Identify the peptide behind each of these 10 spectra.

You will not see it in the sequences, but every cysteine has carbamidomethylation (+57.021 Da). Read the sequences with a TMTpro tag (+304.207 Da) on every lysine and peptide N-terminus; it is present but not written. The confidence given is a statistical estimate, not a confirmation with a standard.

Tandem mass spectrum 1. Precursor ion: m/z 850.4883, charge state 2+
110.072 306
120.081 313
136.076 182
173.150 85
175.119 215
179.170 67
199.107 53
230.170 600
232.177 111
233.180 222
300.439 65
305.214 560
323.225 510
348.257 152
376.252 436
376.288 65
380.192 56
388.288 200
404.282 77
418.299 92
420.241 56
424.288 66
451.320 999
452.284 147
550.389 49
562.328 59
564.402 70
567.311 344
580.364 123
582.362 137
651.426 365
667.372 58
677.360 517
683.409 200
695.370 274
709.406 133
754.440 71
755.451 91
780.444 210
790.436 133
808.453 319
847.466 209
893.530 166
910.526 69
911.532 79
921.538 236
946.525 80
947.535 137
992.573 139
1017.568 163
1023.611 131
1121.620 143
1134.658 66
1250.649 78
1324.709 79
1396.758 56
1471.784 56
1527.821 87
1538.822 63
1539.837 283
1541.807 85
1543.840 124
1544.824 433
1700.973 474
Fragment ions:
y1	451.32
y2	582.36
y3	683.41
y4	754.44
y6	910.53
y7	1023.61
y9	1324.71
b1	376.25
b2	562.33
b3	677.36
b4	790.44
b5	847.47
b6	946.53
b7	1017.57
y8-NH3	1121.62
a1	348.26
cleaved tag	305.21
y6 13C	911.53
Call: AWDIGVATMK
Confidence in the match: 99%
Mods: only the fixed ones
Error: -0.2 ppm
Intensity explained: 34%
Cleavages seen: 9 of 9

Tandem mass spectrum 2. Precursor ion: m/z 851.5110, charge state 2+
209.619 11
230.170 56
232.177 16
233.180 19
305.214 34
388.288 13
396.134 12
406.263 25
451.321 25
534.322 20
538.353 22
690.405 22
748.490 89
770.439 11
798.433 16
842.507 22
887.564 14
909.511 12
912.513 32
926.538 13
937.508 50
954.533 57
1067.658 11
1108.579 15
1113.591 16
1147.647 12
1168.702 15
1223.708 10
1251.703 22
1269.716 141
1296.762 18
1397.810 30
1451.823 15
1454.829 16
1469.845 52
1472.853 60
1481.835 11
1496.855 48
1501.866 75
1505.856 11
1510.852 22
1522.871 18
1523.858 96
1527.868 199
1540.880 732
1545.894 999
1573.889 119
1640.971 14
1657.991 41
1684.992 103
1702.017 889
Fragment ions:
y1	451.32
y2	538.35
y4	748.49
y6	1067.66
y7	1168.70
y8	1296.76
b1	406.26
b2	534.32
b4	798.43
b5	954.53
b8	1251.70
y5-NH3	887.56
b5-NH3	937.51
b7-NH3	1147.65
a4	770.44
a5	926.54
a8	1223.71
precursor-H2O++	842.51
precursor	1702.02
cleaved tag	305.21
Call: TQTYRPLSK
Confidence in the match: 90%
Mods: only the fixed ones
Error: +0.2 ppm
Intensity explained: 31%
Cleavages seen: 7 of 8

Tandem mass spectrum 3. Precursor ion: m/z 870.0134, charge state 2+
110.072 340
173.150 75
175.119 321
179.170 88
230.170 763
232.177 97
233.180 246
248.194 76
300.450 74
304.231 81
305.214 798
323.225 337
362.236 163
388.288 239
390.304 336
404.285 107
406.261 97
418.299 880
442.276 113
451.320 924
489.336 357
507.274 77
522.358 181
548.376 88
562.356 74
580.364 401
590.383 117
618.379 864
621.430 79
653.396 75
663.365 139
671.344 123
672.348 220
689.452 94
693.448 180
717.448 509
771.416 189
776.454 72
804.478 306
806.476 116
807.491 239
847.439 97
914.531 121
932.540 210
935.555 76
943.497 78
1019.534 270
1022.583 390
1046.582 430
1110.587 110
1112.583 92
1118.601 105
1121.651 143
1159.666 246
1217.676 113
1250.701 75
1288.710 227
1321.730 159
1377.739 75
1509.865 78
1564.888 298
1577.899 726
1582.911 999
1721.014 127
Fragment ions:
y1	451.32
y2	580.36
y3	693.45
y4	807.49
y5	935.56
y6	1022.58
y7	1121.65
y8	1250.70
y9	1321.73
b1	418.30
b2	489.34
b3	618.38
b4	717.45
b5	804.48
b6	932.54
b7	1046.58
b8	1159.67
b9	1288.71
y2-H2O	562.36
b6-H2O	914.53
a1	390.30
a3	590.38
a4	689.45
cleaved tag	305.21
Call: LAEVSQNIEK
Confidence in the match: 99%
Mods: only the fixed ones
Error: +0.0 ppm
Intensity explained: 51%
Cleavages seen: 9 of 9

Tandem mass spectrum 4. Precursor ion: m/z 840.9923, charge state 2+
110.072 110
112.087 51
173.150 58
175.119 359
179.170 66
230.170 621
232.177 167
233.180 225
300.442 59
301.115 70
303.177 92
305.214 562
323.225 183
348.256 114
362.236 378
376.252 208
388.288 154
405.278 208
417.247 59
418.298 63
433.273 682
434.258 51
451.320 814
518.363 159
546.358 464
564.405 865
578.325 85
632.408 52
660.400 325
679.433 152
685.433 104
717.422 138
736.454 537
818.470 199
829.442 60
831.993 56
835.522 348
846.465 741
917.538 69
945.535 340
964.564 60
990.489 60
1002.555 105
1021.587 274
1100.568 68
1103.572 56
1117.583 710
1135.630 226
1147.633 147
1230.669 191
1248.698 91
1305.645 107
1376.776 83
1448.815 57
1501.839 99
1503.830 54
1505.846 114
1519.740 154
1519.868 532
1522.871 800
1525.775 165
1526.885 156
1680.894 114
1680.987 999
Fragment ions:
y1	451.32
y2	564.41
y3	679.43
y4	736.45
y5	835.52
y6	964.56
y7	1021.59
y8	1135.63
b1	362.24
b2	433.27
b3	546.36
b4	660.40
b5	717.42
b6	846.47
b7	945.54
b8	1002.56
b9	1117.58
b10	1230.67
b6-NH3	829.44
a2	405.28
a3	518.36
a4	632.41
a6	818.47
a7	917.54
precursor-H2O++	831.99
precursor	1680.99
int. NGE	301.12
cleaved tag	305.21
Call: GAINGEVGDLK
Confidence in the match: 99%
Mods: only the fixed ones
Error: -0.2 ppm
Intensity explained: 63%
Cleavages seen: 10 of 10

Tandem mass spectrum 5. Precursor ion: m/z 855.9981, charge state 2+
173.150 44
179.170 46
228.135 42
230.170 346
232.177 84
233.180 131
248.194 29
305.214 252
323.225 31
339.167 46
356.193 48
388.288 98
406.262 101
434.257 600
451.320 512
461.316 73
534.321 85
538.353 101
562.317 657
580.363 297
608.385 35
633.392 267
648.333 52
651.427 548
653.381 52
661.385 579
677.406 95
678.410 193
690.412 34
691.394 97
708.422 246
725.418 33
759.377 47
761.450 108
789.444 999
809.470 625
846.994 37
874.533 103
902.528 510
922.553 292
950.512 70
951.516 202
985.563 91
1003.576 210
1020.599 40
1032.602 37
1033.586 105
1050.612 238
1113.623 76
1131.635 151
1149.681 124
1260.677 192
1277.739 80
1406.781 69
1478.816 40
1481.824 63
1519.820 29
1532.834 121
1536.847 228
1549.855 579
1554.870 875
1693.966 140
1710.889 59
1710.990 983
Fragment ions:
y1	451.32
y2	580.36
y3	708.42
y4	809.47
y5	922.55
y6	1050.61
y7	1149.68
y8	1277.74
b1	434.26
b2	562.32
b3	661.39
b4	789.44
b5	902.53
b6	1003.58
b7	1131.64
b8	1260.68
y3-H2O	690.41
y3-NH3	691.39
y6-H2O	1032.60
y6-NH3	1033.59
b6-H2O	985.56
b7-H2O	1113.62
a1	406.26
a2	534.32
a3	633.39
a4	761.45
a5	874.53
precursor-H2O++	846.99
precursor	1710.99
int. QV	228.14
int. QVQ	356.19
cleaved tag	305.21
Call: EQVQITQEK
Confidence in the match: 99%
Mods: only the fixed ones
Error: +0.4 ppm
Intensity explained: 66%
Cleavages seen: 8 of 8

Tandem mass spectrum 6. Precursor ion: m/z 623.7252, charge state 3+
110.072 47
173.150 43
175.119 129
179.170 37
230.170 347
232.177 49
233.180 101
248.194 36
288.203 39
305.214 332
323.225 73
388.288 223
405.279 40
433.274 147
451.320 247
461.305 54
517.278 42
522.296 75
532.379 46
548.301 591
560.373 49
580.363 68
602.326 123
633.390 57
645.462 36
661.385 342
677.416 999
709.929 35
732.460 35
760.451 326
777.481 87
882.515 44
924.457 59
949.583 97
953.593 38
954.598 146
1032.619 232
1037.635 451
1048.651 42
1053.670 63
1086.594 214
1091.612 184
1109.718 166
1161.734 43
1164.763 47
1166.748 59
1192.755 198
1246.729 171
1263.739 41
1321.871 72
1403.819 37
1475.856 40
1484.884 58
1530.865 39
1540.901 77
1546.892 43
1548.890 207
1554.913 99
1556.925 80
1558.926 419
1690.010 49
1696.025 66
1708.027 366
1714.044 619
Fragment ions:
y1	451.32
y2	580.36
y3	677.42
y4	1109.72
y6	1321.87
b1	433.27
b2	548.30
b3	661.39
b4	760.45
b5	1192.76
b7++	709.93
a1	405.28
a3	633.39
a4	732.46
a5	1164.76
int. IVK	645.46
cleaved tag	305.21
Call: QDIVKPEK
Confidence in the match: 99%
Mods: only the fixed ones
Error: -0.8 ppm
Intensity explained: 40%
Cleavages seen: 7 of 7

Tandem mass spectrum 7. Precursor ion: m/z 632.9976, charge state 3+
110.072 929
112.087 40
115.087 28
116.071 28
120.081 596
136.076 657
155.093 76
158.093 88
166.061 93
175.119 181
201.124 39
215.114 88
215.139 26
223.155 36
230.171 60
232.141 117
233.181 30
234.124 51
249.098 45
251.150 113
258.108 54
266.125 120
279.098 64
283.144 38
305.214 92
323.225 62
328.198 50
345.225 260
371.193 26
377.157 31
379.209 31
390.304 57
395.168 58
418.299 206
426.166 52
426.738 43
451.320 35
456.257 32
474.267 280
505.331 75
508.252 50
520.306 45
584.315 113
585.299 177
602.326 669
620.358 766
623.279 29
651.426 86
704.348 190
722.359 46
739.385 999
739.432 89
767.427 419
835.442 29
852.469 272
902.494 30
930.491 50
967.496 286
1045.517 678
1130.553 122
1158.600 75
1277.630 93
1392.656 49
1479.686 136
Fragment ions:
y1	175.12
y2	232.14
y3	345.23
y4	474.27
y5	602.33
y6	739.39
y7	852.47
y7++	426.74
y8	967.50
y9	1130.55
y10	1277.63
y11	1392.66
y12	1479.69
b1	418.30
b2	505.33
b3	620.36
b4	767.43
b5	930.49
b6	1045.52
b7	1158.60
y1-NH3	158.09
y2-NH3	215.11
y3-NH3	328.20
y4-H2O	456.26
y5-H2O	584.32
y5-NH3	585.30
y6-NH3	722.36
y7-NH3	835.44
a1	390.30
a4	739.43
a5	902.49
int. IH-CO	223.16
int. IH	251.15
int. QE	258.11
int. HQ	266.13
int. YD	279.10
int. QEI	371.19
int. HQE-H2O	377.16
int. IHQ	379.21
int. HQE	395.17
int. DFY	426.17
int. IHQE	508.25
H immonium	110.07
R-NH3 immonium	112.09
F immonium	120.08
Y immonium	136.08
cleaved tag	305.21
Call: LSDFYDIHQEIGR
Confidence in the match: 99%
Mods: only the fixed ones
Error: +0.4 ppm
Intensity explained: 91%
Cleavages seen: 12 of 12

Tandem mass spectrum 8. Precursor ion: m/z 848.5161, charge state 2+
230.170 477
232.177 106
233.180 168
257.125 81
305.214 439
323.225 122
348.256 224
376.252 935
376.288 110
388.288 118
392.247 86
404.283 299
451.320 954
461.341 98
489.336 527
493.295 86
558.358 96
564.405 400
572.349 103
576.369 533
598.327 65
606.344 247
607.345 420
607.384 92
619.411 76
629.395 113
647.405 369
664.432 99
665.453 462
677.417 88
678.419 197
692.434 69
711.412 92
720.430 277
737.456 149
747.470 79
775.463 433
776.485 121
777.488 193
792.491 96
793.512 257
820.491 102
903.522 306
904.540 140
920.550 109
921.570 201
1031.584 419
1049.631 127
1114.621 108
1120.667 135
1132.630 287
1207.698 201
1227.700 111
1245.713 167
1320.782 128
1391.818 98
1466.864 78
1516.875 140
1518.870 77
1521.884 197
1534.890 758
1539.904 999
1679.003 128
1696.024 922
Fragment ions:
y1	451.32
y2	564.41
y3	665.45
y4	793.51
y5	921.57
y6	1049.63
y7	1120.67
y8	1207.70
y9	1320.78
b1	376.25
b2	489.34
b3	576.37
b4	647.41
b5	775.46
b6	903.52
b7	1031.58
b8	1132.63
b9	1245.71
y4-NH3	776.49
y5-NH3	904.54
b3-H2O	558.36
b4-H2O	629.40
b8-H2O	1114.62
b9-H2O	1227.70
a1	348.26
a2	461.34
a4	619.41
a5	747.47
precursor	1696.02
int. QQ	257.13
cleaved tag	305.21
Call: ALSAQQQTLK
Confidence in the match: 99%
Mods: only the fixed ones
Error: +0.0 ppm
Intensity explained: 59%
Cleavages seen: 9 of 9

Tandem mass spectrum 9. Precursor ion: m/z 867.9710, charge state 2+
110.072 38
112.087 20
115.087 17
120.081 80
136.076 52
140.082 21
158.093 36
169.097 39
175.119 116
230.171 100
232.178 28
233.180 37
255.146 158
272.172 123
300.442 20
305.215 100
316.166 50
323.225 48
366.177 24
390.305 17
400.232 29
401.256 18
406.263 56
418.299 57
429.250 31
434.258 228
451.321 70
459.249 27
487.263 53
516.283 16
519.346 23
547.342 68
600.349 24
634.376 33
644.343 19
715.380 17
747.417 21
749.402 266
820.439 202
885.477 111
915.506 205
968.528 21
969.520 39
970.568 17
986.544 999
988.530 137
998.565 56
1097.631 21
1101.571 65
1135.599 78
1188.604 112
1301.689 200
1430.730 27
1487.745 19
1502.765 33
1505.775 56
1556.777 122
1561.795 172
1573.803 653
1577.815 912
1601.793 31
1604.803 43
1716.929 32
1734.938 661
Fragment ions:
y1	175.12
y2	272.17
y3	400.23
y4	487.26
y5	600.35
y6	747.42
y8	915.51
y9	986.54
y10	1101.57
y11	1188.60
y12	1301.69
b1	434.26
b2	547.34
b3	634.38
b4	749.40
b5	820.44
b7	988.53
b8	1135.60
y1-NH3	158.09
y2-NH3	255.15
y9-H2O	968.53
y9-NH3	969.52
a1	406.26
a2	519.35
precursor	1734.94
int. AP	169.10
int. PAF	316.17
int. PAFI	429.25
int. PAFIS	516.28
int. PAFISQ	644.34
R-NH3 immonium	112.09
F immonium	120.08
cleaved tag	305.22
Call: ELSDAPAFISQPR
Confidence in the match: 99%
Mods: only the fixed ones
Error: +0.1 ppm
Intensity explained: 60%
Cleavages seen: 11 of 12

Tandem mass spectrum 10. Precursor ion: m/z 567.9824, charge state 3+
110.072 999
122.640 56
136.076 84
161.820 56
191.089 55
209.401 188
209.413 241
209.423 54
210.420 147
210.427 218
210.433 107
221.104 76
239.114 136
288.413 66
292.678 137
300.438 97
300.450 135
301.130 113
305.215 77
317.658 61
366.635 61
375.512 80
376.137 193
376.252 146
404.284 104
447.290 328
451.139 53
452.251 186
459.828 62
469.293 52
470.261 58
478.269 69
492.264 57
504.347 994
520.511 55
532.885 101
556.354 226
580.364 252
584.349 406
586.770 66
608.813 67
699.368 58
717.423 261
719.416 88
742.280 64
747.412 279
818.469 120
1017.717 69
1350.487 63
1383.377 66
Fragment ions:
y2	580.36
y3	717.42
y4	818.47
y5++	478.27
b1	376.25
b2	447.29
b3	584.35
b3++	292.68
b4	747.41
a3	556.35
a4	719.42
int. HT-H2O	221.10
int. HT	239.11
int. HY	301.13
H immonium	110.07
Y immonium	136.08
cleaved tag	305.22
Call: AAHYHTHKE
Confidence in the match: 99%
Mods: only the fixed ones
Error: +0.6 ppm
Intensity explained: 49%
Cleavages seen: 7 of 8

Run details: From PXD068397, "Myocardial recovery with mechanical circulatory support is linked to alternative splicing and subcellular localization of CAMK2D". The sample was prepared from Homo sapiens. The study seeks molecular signatures of myocardial recovery (reverse remodeling) after left ventricular assist device support in heart failure. Paired pre- and post-LVAD myocardial samples from responders and non-responders, plus non-failing control hearts, were profiled by RNA-seq and TMT proteomics and phosphoproteomics, with follow-up in rodent cardiomyocytes and engineered heart tissues. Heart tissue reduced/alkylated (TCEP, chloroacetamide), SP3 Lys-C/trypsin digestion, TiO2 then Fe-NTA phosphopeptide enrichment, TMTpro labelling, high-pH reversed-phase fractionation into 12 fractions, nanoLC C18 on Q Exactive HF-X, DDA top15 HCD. The proteins underwent trypsin digestion. Analysis was carried out on Q Exactive HF-X. Processing: isotope clusters collapsed and converted to charge 1; other peaks left as measured.